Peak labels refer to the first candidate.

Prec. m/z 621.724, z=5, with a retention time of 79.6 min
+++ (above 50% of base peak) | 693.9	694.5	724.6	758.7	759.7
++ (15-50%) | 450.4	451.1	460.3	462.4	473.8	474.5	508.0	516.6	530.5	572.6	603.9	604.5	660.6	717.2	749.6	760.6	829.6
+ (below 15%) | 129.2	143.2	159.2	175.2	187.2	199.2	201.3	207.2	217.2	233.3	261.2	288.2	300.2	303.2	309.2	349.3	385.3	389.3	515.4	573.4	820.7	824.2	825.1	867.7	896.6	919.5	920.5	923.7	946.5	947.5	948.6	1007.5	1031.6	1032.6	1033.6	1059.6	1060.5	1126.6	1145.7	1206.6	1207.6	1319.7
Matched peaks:
* 175.2 = y1 +R
* 303.2 = y2 +Q
* 515.4 = y4 +IV
* 450.4 = y7(2+) +IRD
* 508.0 = y8(2+) +D
* 572.6 = y9(2+) +E
* 693.9 = y12(2+) +GSV
* 758.7 = y13(2+) +E
* 829.6 = y15(2+) +AA
* 261.2 = b2 +IF
* 694.5 = b6
* 946.5 = b8 +DH
* 473.8 = b8(2+)
* 1059.6 = b9 +I
* 530.5 = b9(2+)
* 1206.6 = b10 +F
* 603.9 = b10(2+)
* 1319.7 = b11 +L
* 660.6 = b11(2+)
* 724.6 = b12(2+) +Q
* 1126.6 = y9-NH3
* 749.6 = y13-H2O(2+)
* 233.3 = a2
* 1031.6 = a9
* 947.5 = b8 iso1
* 1060.5 = b9 iso1
* 1207.6 = b10 iso1
Likeliest peptide: IFYGRGDHIFLQAAEGSVEDIRDIVQR
Probability correct: 99%
Modified residues: none; Monoisotopic mass: 3103.5839 Da; Matched intensity: 60%; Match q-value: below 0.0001; From protein: Signal-induced proliferation-associated 1-like protein 3 (Sipa1l3, G3X9J0); Residues: 922-948; Taxon: Mus musculus; Observed mass: 3103.584 Da

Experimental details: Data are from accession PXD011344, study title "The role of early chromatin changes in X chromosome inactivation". Species sampled: Mus musculus. The sample: strain: TX1072 female embryonic stem cell line or derived clone; material: embryonic stem cell nuclear extract; extract: anti-FLAG immunoprecipitation, on-bead digest. Proteins were subjected to digestion with trypsin. Acquisition: HCD on Orbitrap Fusion. Fragment masses are of low resolution, good to about 0.5 m/z.